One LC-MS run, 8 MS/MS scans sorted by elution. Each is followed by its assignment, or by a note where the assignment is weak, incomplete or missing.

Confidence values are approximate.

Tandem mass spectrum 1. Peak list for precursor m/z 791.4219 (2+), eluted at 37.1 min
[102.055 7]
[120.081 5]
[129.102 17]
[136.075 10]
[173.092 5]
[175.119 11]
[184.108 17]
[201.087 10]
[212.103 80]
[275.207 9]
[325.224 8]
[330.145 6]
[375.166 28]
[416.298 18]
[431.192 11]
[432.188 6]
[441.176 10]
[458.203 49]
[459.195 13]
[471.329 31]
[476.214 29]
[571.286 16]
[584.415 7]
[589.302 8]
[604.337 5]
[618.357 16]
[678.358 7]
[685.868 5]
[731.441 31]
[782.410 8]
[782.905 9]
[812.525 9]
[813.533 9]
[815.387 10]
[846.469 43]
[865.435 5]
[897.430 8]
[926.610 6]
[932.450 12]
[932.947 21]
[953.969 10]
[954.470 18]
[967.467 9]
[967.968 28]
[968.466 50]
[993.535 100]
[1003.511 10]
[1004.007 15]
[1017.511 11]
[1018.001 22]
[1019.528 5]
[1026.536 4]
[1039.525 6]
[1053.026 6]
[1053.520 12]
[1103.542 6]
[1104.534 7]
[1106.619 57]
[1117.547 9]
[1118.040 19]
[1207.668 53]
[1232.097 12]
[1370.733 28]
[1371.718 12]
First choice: [Delta:H(2)C(2)]-ANYTLFDLSDKLR
Reliability: probable, 85%
Intensity explained: 56%; Bonds covered: 9 of 12; Protein match: Glutamate decarboxylase (Amuc_0372, B2UN99)
Interpreted peaks:
[102.055 7] (?)
[120.081 5] (immonium F)
[129.102 17] (?)
[136.075 10] (immonium Y)
[173.092 5] (?)
[175.119 11] (y1)
[184.108 17] (a2)
[201.087 10] (?)
[212.103 80] (b2)
[275.207 9] (?)
[325.224 8] (?)
[330.145 6] (?)
[375.166 28] (b3)
[416.298 18] (y3)
[431.192 11] (?)
[432.188 6] (?)
[441.176 10] (?)
[458.203 49] (b4-H2O)
[459.195 13] (?)
[471.329 31] (?)
[476.214 29] (b4)
[571.286 16] (b5-H2O)
[584.415 7] (?)
[589.302 8] (b5)
[604.337 5] (y10++)
[618.357 16] (y5)
[678.358 7] (?)
[685.868 5] (y11++)
[731.441 31] (y6)
[782.410 8] (precursor-H2O++)
[782.905 9] (precursor-NH3++)
[812.525 9] (?)
[813.533 9] (?)
[815.387 10] (?)
[846.469 43] (y7)
[865.435 5] (?)
[897.430 8] (?)
[926.610 6] (?)
[932.450 12] (?)
[932.947 21] (?)
[953.969 10] (?)
[954.470 18] (?)
[967.467 9] (?)
[967.968 28] (?)
[968.466 50] (?)
[993.535 100] (y8)
[1003.511 10] (?)
[1004.007 15] (?)
[1017.511 11] (?)
[1018.001 22] (?)
[1019.528 5] (?)
[1026.536 4] (?)
[1039.525 6] (?)
[1053.026 6] (?)
[1053.520 12] (?)
[1103.542 6] (?)
[1104.534 7] (?)
[1106.619 57] (y9)
[1117.547 9] (?)
[1118.040 19] (?)
[1207.668 53] (y10)
[1232.097 12] (?)
[1370.733 28] (y11)
[1371.718 12] (?)

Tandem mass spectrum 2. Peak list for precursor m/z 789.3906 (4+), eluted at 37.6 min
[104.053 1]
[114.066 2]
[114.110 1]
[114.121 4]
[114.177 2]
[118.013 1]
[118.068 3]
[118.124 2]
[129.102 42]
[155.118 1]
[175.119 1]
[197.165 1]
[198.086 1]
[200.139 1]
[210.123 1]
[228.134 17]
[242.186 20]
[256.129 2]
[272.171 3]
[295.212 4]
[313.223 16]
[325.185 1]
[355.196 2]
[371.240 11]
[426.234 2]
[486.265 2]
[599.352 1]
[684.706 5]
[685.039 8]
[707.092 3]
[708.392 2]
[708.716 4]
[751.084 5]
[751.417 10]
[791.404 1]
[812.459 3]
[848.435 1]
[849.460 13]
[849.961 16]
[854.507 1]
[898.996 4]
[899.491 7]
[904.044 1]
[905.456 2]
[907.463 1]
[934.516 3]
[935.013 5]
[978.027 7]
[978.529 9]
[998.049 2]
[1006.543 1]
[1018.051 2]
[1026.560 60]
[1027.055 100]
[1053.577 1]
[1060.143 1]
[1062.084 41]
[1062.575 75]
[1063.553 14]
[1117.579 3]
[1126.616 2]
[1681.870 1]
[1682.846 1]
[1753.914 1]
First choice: GSAMSPAQIQEMLNNGATLGSHSVSHLYPR picked at isotope +1
Reliability: uncertain, 60%
Interpreted peaks:
[104.053 1] (immonium M)
[114.066 2] (?)
[114.110 1] (?)
[114.121 4] (?)
[114.177 2] (?)
[118.013 1] (?)
[118.068 3] (?)
[118.124 2] (?)
[129.102 42] (?)
[155.118 1] (?)
[175.119 1] (y1)
[197.165 1] (?)
[198.086 1] (b3-H2O)
[200.139 1] (?)
[210.123 1] (?)
[228.134 17] (?)
[242.186 20] (?)
[256.129 2] (?)
[272.171 3] (y2)
[295.212 4] (?)
[313.223 16] (?)
[325.185 1] (?)
[355.196 2] (?)
[371.240 11] (?)
[426.234 2] (?)
[486.265 2] (?)
[599.352 1] (?)
[684.706 5] (?)
[685.039 8] (?)
[707.092 3] (?)
[708.392 2] (?)
[708.716 4] (?)
[751.084 5] (?)
[751.417 10] (?)
[791.404 1] (y15++)
[812.459 3] (?)
[848.435 1] (y16++)
[849.460 13] (?)
[849.961 16] (?)
[854.507 1] (?)
[898.996 4] (?)
[899.491 7] (?)
[904.044 1] (?)
[905.456 2] (y17++)
[907.463 1] (y25+++)
[934.516 3] (?)
[935.013 5] (?)
[978.027 7] (?)
[978.529 9] (?)
[998.049 2] (?)
[1006.543 1] (?)
[1018.051 2] (?)
[1026.560 60] (?)
[1027.055 100] (?)
[1053.577 1] (?)
[1060.143 1] (?)
[1062.084 41] (?)
[1062.575 75] (?)
[1063.553 14] (?)
[1117.579 3] (?)
[1126.616 2] (?)
[1681.870 1] (?)
[1682.846 1] (?)
[1753.914 1] (?)

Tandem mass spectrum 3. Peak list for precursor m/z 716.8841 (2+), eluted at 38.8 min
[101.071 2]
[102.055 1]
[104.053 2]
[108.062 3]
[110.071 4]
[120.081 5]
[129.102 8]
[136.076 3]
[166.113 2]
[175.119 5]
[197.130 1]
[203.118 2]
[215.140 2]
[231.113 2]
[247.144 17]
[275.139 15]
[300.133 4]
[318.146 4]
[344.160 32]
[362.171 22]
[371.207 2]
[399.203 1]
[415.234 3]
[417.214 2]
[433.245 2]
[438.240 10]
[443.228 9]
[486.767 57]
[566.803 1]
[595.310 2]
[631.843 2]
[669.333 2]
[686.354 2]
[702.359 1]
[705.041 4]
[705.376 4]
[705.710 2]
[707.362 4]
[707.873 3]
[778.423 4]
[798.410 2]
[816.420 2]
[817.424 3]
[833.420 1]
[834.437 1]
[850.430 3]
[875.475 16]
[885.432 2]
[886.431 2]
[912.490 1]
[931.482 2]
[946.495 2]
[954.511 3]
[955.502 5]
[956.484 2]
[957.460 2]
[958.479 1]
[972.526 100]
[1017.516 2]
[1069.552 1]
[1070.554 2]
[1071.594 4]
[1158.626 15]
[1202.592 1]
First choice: [Delta:H(2)C(2)]-TFSVPPGFQSALR
Reliability: favoured, 75%
Interpreted peaks:
[101.071 2] (immonium Q)
[102.055 1] (?)
[104.053 2] (?)
[108.062 3] (?)
[110.071 4] (?)
[120.081 5] (immonium F)
[129.102 8] (?)
[136.076 3] (?)
[166.113 2] (?)
[175.119 5] (y1)
[197.130 1] (VP internal)
[203.118 2] (?)
[215.140 2] (?)
[231.113 2] (?)
[247.144 17] (a2)
[275.139 15] (b2)
[300.133 4] (?)
[318.146 4] (?)
[344.160 32] (b3-H2O)
[362.171 22] (b3)
[371.207 2] (?)
[399.203 1] (PPGF internal)
[415.234 3] (?)
[417.214 2] (?)
[433.245 2] (?)
[438.240 10] (y8++)
[443.228 9] (b4-H2O)
[486.767 57] (y9++)
[566.803 1] (?)
[595.310 2] (?)
[631.843 2] (?)
[669.333 2] (?)
[686.354 2] (?)
[702.359 1] (?)
[705.041 4] (?)
[705.376 4] (?)
[705.710 2] (?)
[707.362 4] (?)
[707.873 3] (precursor-H2O++)
[778.423 4] (y7)
[798.410 2] (?)
[816.420 2] (?)
[817.424 3] (?)
[833.420 1] (?)
[834.437 1] (?)
[850.430 3] (?)
[875.475 16] (y8)
[885.432 2] (?)
[886.431 2] (?)
[912.490 1] (?)
[931.482 2] (?)
[946.495 2] (?)
[954.511 3] (y9-H2O)
[955.502 5] (y9-NH3)
[956.484 2] (?)
[957.460 2] (?)
[958.479 1] (?)
[972.526 100] (y9)
[1017.516 2] (?)
[1069.552 1] (?)
[1070.554 2] (?)
[1071.594 4] (y10)
[1158.626 15] (y11)
[1202.592 1] (?)

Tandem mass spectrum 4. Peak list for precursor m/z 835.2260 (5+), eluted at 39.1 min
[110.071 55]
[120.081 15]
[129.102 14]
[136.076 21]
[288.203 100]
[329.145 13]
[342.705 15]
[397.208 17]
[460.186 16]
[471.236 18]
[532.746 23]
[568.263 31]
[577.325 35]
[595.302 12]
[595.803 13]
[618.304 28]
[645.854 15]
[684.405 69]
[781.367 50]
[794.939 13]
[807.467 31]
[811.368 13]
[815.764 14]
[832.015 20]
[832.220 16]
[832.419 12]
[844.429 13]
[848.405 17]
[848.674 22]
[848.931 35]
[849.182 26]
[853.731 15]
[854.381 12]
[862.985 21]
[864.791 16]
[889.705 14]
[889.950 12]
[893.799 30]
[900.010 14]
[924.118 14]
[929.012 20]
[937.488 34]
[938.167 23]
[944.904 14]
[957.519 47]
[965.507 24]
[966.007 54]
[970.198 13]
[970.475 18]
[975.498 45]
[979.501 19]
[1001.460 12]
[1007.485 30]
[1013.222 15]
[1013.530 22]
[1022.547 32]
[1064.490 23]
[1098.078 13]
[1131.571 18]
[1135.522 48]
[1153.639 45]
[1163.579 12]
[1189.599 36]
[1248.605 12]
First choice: GIYHFYPEGALNMSFHISNHDQPLIHPVC[Propionamide]VPLADLR
Reliability: uncertain, 40%
Interpreted peaks:
[110.071 55] (immonium H)
[120.081 15] (immonium F)
[129.102 14] (?)
[136.076 21] (immonium Y)
[288.203 100] (y2)
[329.145 13] (?)
[342.705 15] (y6++)
[397.208 17] (PLAD internal)
[460.186 16] (?)
[471.236 18] (b4)
[532.746 23] (b9++)
[568.263 31] (b10++)
[577.325 35] (y10++)
[595.302 12] (?)
[595.803 13] (?)
[618.304 28] (b5)
[645.854 15] (y11++)
[684.405 69] (y6)
[781.367 50] (b6)
[794.939 13] (?)
[807.467 31] (y14++)
[811.368 13] (?)
[815.764 14] (y21+++)
[832.015 20] (?)
[832.220 16] (?)
[832.419 12] (?)
[844.429 13] (?)
[848.405 17] (?)
[848.674 22] (?)
[848.931 35] (?)
[849.182 26] (?)
[853.731 15] (b22+++)
[854.381 12] (?)
[862.985 21] (y15-NH3++)
[864.791 16] (y22+++)
[889.705 14] (?)
[889.950 12] (?)
[893.799 30] (y23+++)
[900.010 14] (?)
[924.118 14] (?)
[929.012 20] (y16++)
[937.488 34] (y24+++)
[938.167 23] (?)
[944.904 14] (?)
[957.519 47] (y8)
[965.507 24] (?)
[966.007 54] (?)
[970.198 13] (?)
[970.475 18] (?)
[975.498 45] (y25+++)
[979.501 19] (?)
[1001.460 12] (?)
[1007.485 30] (?)
[1013.222 15] (?)
[1013.530 22] (?)
[1022.547 32] (?)
[1064.490 23] (b9)
[1098.078 13] (y19++)
[1131.571 18] (?)
[1135.522 48] (b10)
[1153.639 45] (y10)
[1163.579 12] (?)
[1189.599 36] (?)
[1248.605 12] (b11)

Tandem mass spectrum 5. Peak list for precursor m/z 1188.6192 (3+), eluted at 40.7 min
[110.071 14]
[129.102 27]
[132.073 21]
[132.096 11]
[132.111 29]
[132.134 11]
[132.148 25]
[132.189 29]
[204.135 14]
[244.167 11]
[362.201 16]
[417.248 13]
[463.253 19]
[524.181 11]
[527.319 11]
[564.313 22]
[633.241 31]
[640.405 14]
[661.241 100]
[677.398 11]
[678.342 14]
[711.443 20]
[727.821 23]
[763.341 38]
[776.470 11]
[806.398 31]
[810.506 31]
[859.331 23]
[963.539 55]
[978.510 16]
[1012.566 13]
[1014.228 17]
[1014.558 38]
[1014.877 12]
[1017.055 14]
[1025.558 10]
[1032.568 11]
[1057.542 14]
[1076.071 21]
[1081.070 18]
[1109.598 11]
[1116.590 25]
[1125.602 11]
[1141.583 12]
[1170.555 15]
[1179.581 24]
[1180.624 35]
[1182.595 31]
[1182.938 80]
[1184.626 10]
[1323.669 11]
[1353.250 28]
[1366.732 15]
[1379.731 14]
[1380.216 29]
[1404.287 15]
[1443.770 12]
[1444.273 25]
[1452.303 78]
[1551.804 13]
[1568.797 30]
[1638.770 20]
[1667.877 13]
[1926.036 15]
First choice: C[Propionamide]GYEHPTPIQEQAIPIILEGRDLIGASQTGTGK
Reliability: outside chance, 25%
Runners-up: C[Propionamide]GYEHPTPIQEQAIPLILEGRDLIGASQTGTGK [outside chance, 10%]
Interpreted peaks, assuming the first:
[110.071 14] (immonium H)
[129.102 27] (y1-H2O)
[132.073 21] (?)
[132.096 11] (?)
[132.111 29] (?)
[132.134 11] (?)
[132.148 25] (?)
[132.189 29] (?)
[204.135 14] (y2)
[244.167 11] (?)
[362.201 16] (y4)
[417.248 13] (?)
[463.253 19] (y5)
[524.181 11] (b4)
[527.319 11] (?)
[564.313 22] (?)
[633.241 31] (a5)
[640.405 14] (?)
[661.241 100] (b5)
[677.398 11] (?)
[678.342 14] (y7)
[711.443 20] (?)
[727.821 23] (b12++)
[763.341 38] (b13++)
[776.470 11] (?)
[806.398 31] (y9)
[810.506 31] (?)
[859.331 23] (b7)
[963.539 55] (y19++)
[978.510 16] (?)
[1012.566 13] (?)
[1014.228 17] (?)
[1014.558 38] (y11-H2O)
[1014.877 12] (?)
[1017.055 14] (?)
[1025.558 10] (?)
[1032.568 11] (y11)
[1057.542 14] (?)
[1076.071 21] (?)
[1081.070 18] (?)
[1109.598 11] (?)
[1116.590 25] (?)
[1125.602 11] (?)
[1141.583 12] (?)
[1170.555 15] (?)
[1179.581 24] (?)
[1180.624 35] (?)
[1182.595 31] (precursor-H2O+++)
[1182.938 80] (precursor-NH3+++)
[1184.626 10] (?)
[1323.669 11] (?)
[1353.250 28] (y26++)
[1366.732 15] (?)
[1379.731 14] (b24++)
[1380.216 29] (?)
[1404.287 15] (?)
[1443.770 12] (b26++)
[1444.273 25] (b26++ isotope)
[1452.303 78] (y28++)
[1551.804 13] (?)
[1568.797 30] (?)
[1638.770 20] (b14)
[1667.877 13] (?)
[1926.036 15] (y19)

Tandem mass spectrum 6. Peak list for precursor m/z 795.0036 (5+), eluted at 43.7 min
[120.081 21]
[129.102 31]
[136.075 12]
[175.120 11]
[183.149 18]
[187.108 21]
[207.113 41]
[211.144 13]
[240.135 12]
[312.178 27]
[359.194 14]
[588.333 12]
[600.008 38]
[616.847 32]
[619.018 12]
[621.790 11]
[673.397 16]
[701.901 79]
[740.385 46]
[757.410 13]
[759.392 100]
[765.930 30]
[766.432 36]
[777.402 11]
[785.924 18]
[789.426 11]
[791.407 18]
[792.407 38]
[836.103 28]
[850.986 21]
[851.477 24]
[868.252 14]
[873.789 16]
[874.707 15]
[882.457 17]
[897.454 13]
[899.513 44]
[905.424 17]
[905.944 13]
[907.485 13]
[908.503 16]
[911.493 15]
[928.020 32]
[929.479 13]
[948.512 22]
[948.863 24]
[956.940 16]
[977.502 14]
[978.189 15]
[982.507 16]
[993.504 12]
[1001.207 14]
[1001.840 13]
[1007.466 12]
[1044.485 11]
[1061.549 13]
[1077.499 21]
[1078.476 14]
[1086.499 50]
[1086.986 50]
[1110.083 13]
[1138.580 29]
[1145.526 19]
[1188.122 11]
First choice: GSITPGHPEFRDTEGVECTTGPLGQGIANAVGFALSARR picked at isotope +2
Reliability: probable, 90%
Intensity explained: 38%; Bonds covered: 12 of 38; Protein match: Transketolase (Amuc_0530, B2UNZ8)
Interpreted peaks:
[120.081 21] (immonium F)
[129.102 31] (?)
[136.075 12] (?)
[175.120 11] (y1)
[183.149 18] (?)
[187.108 21] (?)
[207.113 41] (?)
[211.144 13] (?)
[240.135 12] (b3-H2O)
[312.178 27] (?)
[359.194 14] (b4)
[588.333 12] (?)
[600.008 38] (y18+++)
[616.847 32] (y12++)
[619.018 12] (y19+++)
[621.790 11] (?)
[673.397 16] (y13++)
[701.901 79] (y14++)
[740.385 46] (?)
[757.410 13] (y15-NH3++)
[759.392 100] (?)
[765.930 30] (y15++)
[766.432 36] (y15++ isotope)
[777.402 11] (?)
[785.924 18] (y16-NH3++)
[789.426 11] (?)
[791.407 18] (?)
[792.407 38] (?)
[836.103 28] (?)
[850.986 21] (y17++)
[851.477 24] (?)
[868.252 14] (?)
[873.789 16] (?)
[874.707 15] (?)
[882.457 17] (?)
[897.454 13] (?)
[899.513 44] (y18++)
[905.424 17] (b17++)
[905.944 13] (?)
[907.485 13] (?)
[908.503 16] (?)
[911.493 15] (?)
[928.020 32] (y19++)
[929.479 13] (?)
[948.512 22] (?)
[948.863 24] (?)
[956.940 16] (b18++)
[977.502 14] (?)
[978.189 15] (?)
[982.507 16] (?)
[993.504 12] (?)
[1001.207 14] (?)
[1001.840 13] (?)
[1007.466 12] (b19++)
[1044.485 11] (?)
[1061.549 13] (?)
[1077.499 21] (b21-H2O++)
[1078.476 14] (?)
[1086.499 50] (b21++)
[1086.986 50] (?)
[1110.083 13] (?)
[1138.580 29] (?)
[1145.526 19] (?)
[1188.122 11] (?)

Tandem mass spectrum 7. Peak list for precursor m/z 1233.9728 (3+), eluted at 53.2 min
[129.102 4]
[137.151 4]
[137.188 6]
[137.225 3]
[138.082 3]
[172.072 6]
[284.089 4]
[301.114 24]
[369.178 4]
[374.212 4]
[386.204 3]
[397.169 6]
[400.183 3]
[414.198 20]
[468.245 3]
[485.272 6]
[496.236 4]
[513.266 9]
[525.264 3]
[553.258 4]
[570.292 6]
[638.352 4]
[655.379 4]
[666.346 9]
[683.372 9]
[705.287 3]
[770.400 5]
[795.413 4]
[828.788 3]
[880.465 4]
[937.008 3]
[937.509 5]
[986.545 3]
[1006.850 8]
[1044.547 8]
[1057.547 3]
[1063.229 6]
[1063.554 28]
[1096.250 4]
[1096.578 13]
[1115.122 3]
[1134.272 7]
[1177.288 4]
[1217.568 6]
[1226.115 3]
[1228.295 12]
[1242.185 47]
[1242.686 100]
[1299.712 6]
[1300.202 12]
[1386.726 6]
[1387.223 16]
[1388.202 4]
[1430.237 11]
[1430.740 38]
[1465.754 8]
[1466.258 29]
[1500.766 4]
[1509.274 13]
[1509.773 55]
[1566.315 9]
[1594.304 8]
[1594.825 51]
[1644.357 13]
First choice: GNELVGLSASC[Propionamide]DPSAQKVLAVTHTMISRFLEQAR
Reliability: uncertain, 40%
Interpreted peaks:
[129.102 4] (?)
[137.151 4] (?)
[137.188 6] (?)
[137.225 3] (?)
[138.082 3] (?)
[172.072 6] (b2)
[284.089 4] (b3-NH3)
[301.114 24] (b3)
[369.178 4] (?)
[374.212 4] (y3)
[386.204 3] (a4)
[397.169 6] (b4-NH3)
[400.183 3] (?)
[414.198 20] (b4)
[468.245 3] (?)
[485.272 6] (a5)
[496.236 4] (b5-NH3)
[513.266 9] (b5)
[525.264 3] (?)
[553.258 4] (b6-NH3)
[570.292 6] (b6)
[638.352 4] (?)
[655.379 4] (a7)
[666.346 9] (b7-NH3)
[683.372 9] (b7)
[705.287 3] (?)
[770.400 5] (b8)
[795.413 4] (y13++)
[828.788 3] (?)
[880.465 4] (y15++)
[937.008 3] (y16++)
[937.509 5] (y16++ isotope)
[986.545 3] (y17++)
[1006.850 8] (?)
[1044.547 8] (?)
[1057.547 3] (?)
[1063.229 6] (?)
[1063.554 28] (?)
[1096.250 4] (?)
[1096.578 13] (?)
[1115.122 3] (?)
[1134.272 7] (?)
[1177.288 4] (?)
[1217.568 6] (?)
[1226.115 3] (?)
[1228.295 12] (precursor-NH3+++)
[1242.185 47] (y22++)
[1242.686 100] (y22++ isotope)
[1299.712 6] (y23++)
[1300.202 12] (?)
[1386.726 6] (y24++)
[1387.223 16] (y24++ isotope)
[1388.202 4] (?)
[1430.237 11] (y25++)
[1430.740 38] (?)
[1465.754 8] (y26++)
[1466.258 29] (?)
[1500.766 4] (y27-NH3++)
[1509.274 13] (y27++)
[1509.773 55] (?)
[1566.315 9] (?)
[1594.304 8] (y29++)
[1594.825 51] (?)
[1644.357 13] (?)

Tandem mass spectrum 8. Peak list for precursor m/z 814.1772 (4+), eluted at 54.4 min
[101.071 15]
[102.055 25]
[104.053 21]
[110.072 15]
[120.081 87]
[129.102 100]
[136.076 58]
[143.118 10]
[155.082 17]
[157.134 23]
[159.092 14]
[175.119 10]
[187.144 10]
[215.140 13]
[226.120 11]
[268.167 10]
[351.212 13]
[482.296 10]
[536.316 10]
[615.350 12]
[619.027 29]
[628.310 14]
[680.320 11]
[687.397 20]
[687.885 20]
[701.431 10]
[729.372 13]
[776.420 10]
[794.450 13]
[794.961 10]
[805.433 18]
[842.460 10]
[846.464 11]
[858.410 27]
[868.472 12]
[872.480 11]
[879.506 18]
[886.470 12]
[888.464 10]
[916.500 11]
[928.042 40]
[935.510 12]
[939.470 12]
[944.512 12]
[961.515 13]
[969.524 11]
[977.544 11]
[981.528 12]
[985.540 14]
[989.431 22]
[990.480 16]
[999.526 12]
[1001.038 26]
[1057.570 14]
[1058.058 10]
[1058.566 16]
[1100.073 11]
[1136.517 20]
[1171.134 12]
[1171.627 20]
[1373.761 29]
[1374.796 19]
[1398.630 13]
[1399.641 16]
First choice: KPGYDPAEMFFDPGLTLPMFHAAAFLLKK picked at isotope +1
Reliability: probable, 85%
Intensity explained: 50%; Bonds covered: 8 of 28; Protein match: Type I phosphodiesterase/nucleotide pyrophosphatase (Amuc_0396, B2UNC3)
Interpreted peaks:
[101.071 15] (?)
[102.055 25] (immonium E)
[104.053 21] (immonium M)
[110.072 15] (immonium H)
[120.081 87] (immonium F)
[129.102 100] (y1-H2O)
[136.076 58] (immonium Y)
[143.118 10] (?)
[155.082 17] (?)
[157.134 23] (?)
[159.092 14] (?)
[175.119 10] (?)
[187.144 10] (?)
[215.140 13] (?)
[226.120 11] (?)
[268.167 10] (PGL internal)
[351.212 13] (?)
[482.296 10] (PGLTL internal)
[536.316 10] (?)
[615.350 12] (?)
[619.027 29] (y17+++)
[628.310 14] (?)
[680.320 11] (?)
[687.397 20] (y12++)
[687.885 20] (?)
[701.431 10] (?)
[729.372 13] (?)
[776.420 10] (?)
[794.450 13] (y14++)
[794.961 10] (?)
[805.433 18] (?)
[842.460 10] (?)
[846.464 11] (?)
[858.410 27] (b8)
[868.472 12] (?)
[872.480 11] (?)
[879.506 18] (y16++)
[886.470 12] (?)
[888.464 10] (?)
[916.500 11] (?)
[928.042 40] (y17++)
[935.510 12] (?)
[939.470 12] (?)
[944.512 12] (?)
[961.515 13] (?)
[969.524 11] (?)
[977.544 11] (?)
[981.528 12] (?)
[985.540 14] (y18++)
[989.431 22] (b9)
[990.480 16] (?)
[999.526 12] (?)
[1001.038 26] (?)
[1057.570 14] (?)
[1058.058 10] (?)
[1058.566 16] (?)
[1100.073 11] (?)
[1136.517 20] (b10)
[1171.134 12] (?)
[1171.627 20] (?)
[1373.761 29] (y12)
[1374.796 19] (?)
[1398.630 13] (b12)
[1399.641 16] (b12 isotope)

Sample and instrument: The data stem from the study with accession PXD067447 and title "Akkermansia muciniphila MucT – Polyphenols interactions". The sample was sourced from Akkermansia muciniphila ATCC BAA-835. The sample: strain: MucT (ATCC BAA-835); material: cells; medium: basal medium; treatment: vehicle control; time: 21 h. Proteolytic enzyme: trypsin. For these measurements the instrument was Orbitrap Exploris 480 and fragmentation was done by HCD.